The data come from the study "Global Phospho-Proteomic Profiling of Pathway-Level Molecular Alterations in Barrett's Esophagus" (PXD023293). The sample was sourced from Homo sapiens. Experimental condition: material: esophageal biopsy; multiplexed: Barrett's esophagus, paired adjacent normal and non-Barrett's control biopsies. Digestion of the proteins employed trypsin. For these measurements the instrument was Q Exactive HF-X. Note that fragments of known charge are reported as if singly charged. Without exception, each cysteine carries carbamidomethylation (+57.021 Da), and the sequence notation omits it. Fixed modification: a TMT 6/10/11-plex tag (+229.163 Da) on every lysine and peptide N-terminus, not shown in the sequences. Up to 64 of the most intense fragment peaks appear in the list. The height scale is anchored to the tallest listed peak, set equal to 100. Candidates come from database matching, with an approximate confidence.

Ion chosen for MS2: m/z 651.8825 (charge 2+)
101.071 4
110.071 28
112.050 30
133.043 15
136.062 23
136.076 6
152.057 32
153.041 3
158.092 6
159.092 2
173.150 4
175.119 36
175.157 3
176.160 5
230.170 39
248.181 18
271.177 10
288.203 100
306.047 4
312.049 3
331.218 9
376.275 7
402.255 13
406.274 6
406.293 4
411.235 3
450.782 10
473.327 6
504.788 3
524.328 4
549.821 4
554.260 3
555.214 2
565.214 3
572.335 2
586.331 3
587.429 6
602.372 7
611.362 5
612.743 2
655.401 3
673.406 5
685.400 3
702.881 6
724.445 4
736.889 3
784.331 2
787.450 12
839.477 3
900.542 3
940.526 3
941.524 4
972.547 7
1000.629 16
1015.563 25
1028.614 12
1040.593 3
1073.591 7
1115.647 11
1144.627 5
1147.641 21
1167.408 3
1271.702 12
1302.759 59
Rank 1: TAVTANLDIR
Estimated confidence: 99%
Mods: only the fixed ones
Molecular formula: C53[13C]4H100N15[15N]O18
Protein's organism: Homo sapiens
Precursor neutral mass: 1301.750 Da
Order taken from the database: V3-T4
Marked peaks:
101.071 4 unassigned
110.071 28 unassigned
112.050 30 unassigned
133.043 15 unassigned
136.062 23 unassigned
136.076 6 unassigned
152.057 32 unassigned
153.041 3 unassigned
158.092 6 y1-NH3
159.092 2 unassigned
173.150 4 unassigned
175.119 36 y1
175.157 3 unassigned
176.160 5 unassigned
230.170 39 whole tag
248.181 18 unassigned
271.177 10 y2-NH3
288.203 100 y2
306.047 4 unassigned
312.049 3 unassigned
331.218 9 b1
376.275 7 unassigned
402.255 13 b2
406.274 6 unassigned
406.293 4 unassigned
411.235 3 unassigned
450.782 10 unassigned
473.327 6 a3
504.788 3 unassigned
524.328 4 unassigned
549.821 4 unassigned
554.260 3 unassigned
555.214 2 unassigned
565.214 3 unassigned
572.335 2 unassigned
586.331 3 unassigned
587.429 6 unassigned
602.372 7 b4
611.362 5 unassigned
612.743 2 unassigned
655.401 3 b5-H2O
673.406 5 b5
685.400 3 unassigned
702.881 6 unassigned
724.445 4 unassigned
736.889 3 unassigned
784.331 2 unassigned
787.450 12 b6
839.477 3 unassigned
900.542 3 b7
940.526 3 unassigned
941.524 4 unassigned
972.547 7 y9
1000.629 16 unassigned
1015.563 25 b8
1028.614 12 unassigned
1040.593 3 unassigned
1073.591 7 unassigned
1115.647 11 unassigned
1144.627 5 unassigned
1147.641 21 unassigned
1167.408 3 unassigned
1271.702 12 unassigned
1302.759 59 p